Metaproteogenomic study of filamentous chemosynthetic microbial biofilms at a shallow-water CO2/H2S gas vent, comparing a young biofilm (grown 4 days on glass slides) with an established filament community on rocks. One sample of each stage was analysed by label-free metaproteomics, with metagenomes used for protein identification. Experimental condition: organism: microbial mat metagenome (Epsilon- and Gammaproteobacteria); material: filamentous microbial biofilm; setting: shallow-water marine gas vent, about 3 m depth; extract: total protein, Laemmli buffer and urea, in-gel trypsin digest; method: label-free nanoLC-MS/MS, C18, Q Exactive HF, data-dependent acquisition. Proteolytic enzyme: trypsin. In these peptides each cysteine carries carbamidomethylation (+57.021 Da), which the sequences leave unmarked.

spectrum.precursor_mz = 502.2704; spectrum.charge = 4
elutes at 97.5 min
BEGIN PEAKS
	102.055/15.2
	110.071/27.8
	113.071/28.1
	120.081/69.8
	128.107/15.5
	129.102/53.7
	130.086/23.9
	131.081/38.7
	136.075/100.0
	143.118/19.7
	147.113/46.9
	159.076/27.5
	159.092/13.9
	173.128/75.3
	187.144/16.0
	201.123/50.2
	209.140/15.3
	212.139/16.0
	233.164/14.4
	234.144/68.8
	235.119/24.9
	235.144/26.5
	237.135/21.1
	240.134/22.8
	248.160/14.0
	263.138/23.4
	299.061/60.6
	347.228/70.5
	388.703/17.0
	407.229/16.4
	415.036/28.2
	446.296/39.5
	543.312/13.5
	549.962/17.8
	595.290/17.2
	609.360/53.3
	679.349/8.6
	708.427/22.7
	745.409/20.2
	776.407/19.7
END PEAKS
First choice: GTVTPHTKFEAEVYVLSK
How sure: 90%
Mods: none | Explained intensity: 71% | Backbone bonds with an ion: 8 of 17 | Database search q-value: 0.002
Assigned peaks: y1 at 147.113 | y2 at 234.144 | y3 at 347.228 | y4 at 446.296 | y5 at 609.360 | y6 at 708.427 | y14+++ at 549.962 | b2 at 159.076 | y1-H2O at 129.102 | y1-NH3 at 130.086 | b3-H2O at 240.134 | a2 at 131.081 | internal TV-CO at 173.128 | internal TV at 201.123 | internal PH at 235.119 | internal VY-CO at 235.144 | internal VY at 263.138 | E immonium at 102.055 | H immonium at 110.071 | F immonium at 120.081 | Y immonium at 136.075